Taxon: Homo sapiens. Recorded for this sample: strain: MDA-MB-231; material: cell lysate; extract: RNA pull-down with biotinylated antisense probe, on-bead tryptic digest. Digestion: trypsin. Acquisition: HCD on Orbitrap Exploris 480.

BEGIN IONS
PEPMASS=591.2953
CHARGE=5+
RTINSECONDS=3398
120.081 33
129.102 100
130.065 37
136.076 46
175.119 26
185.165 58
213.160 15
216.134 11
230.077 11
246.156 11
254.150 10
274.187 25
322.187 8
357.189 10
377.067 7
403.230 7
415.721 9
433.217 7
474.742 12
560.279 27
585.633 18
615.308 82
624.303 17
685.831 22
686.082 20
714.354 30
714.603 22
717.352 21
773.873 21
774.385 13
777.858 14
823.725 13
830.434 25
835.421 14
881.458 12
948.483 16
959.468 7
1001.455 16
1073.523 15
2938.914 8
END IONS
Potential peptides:
  VLASIHTTKPENSSDDALNESKPDEVR | 90%
Modifications: none | Molecular formula: C123H202N36O48 | Monoisotopic mass: 2951.4472 Da | Mass error: -2.4 ppm | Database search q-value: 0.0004 | Protein: DNA helicase B (HELB, Q8NG08) | Position in protein: 385-411 | Precursor neutral mass: 2951.440 Da | Residues whose order the peaks leave open: V1-L2, A3-I5, H6-K9, P10-L18, N19-E20, S21-K22, P23-D24
Annotated peaks:
- y5, 615.308
- a2, 185.165
- y1, 175.119
- y7, 830.434
- y2, 274.187
- y18++, 1001.455
- b2, 213.160
- y9, 1073.523
- y22+++, 823.725
- y7++, 415.721
- y3, 403.230